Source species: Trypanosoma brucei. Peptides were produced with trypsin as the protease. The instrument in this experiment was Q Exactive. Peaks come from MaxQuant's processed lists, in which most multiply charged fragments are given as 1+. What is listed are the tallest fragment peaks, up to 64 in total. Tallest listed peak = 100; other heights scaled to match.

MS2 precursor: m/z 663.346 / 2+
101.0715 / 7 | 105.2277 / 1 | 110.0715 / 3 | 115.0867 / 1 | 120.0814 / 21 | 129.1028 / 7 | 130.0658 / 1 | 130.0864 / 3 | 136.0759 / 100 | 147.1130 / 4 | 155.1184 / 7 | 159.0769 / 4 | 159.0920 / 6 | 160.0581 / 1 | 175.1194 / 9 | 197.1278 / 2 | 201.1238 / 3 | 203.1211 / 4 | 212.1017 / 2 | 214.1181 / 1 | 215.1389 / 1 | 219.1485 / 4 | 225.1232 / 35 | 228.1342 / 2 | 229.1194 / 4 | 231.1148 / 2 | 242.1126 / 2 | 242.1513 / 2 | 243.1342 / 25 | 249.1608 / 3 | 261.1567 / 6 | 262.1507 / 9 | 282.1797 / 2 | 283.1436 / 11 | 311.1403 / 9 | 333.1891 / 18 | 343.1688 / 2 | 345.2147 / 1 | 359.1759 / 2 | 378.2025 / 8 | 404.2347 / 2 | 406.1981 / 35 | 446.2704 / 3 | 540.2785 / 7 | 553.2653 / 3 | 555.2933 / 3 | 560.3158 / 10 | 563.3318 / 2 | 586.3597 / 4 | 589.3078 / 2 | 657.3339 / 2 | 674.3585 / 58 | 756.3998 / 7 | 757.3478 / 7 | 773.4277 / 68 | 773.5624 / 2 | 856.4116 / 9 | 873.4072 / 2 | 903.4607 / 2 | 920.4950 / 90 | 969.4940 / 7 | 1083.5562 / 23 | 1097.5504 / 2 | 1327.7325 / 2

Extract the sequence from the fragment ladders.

Precursor m/z = 663.346, charge = 2+, neutral mass = 1324.677 Da.

y series, read from the C-terminus, starting from water plus a proton (19.018):
y1 175.1194: +156.1016 = R
y2 262.1507: +87.0313 = S
y3 333.1891: +71.0384 = A
y4 446.2704: +113.0813 = L/I
y5 560.3158: +114.0454 = N
y6 674.3585: +114.0427 = N
y7 773.4277: +99.0692 = V
y8 920.4950: +147.0673 = F
y9 1083.5562: +163.0612 = Y
Taking the last y ion from MH+ leaves 242.13 = a mass that would fit E + L/I, or K + N

We read the b series from the N-terminus, starting from a proton (1.007):
b2 243.1342: +242.1269 = a mass that would fit E + L/I, or K + N
b3 406.1981: +163.0639 = Y
b4 553.2653: +147.0672 = F

Putting the steps together: [gap 242.1269]YFVNNLASR. This is not a full sequence. Each L may be isoleucine.

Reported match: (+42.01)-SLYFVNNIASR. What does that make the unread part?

242.1269: (+42.01)-SL, 242.127 by calculation
The peptide's calculated mass is 1324.678 Da.

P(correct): 0.99
Fragment ions: y1+ 175.12 | y2+ 262.15 | y3+ 333.19 | y4+ 446.27 | y5+ 560.32 | y6+ 674.36 | y7+ 773.43 | y8+ 920.50 | y9+ 1083.56 | b2+ 243.13 | b3+ 406.20 | b4+ 553.27 | y6-NH3+ 657.33 | y7-NH3+ 756.40 | y8-NH3+ 903.46 | b2-H2O+ 225.12 | a2+ 215.14 | a3+ 378.20 | internal-AS 159.08 | internal-VN 214.12 | internal-NI 228.13 | internal-YF-CO 283.14 | internal-YF 311.14 | immonium F 120.08 | immonium Y 136.08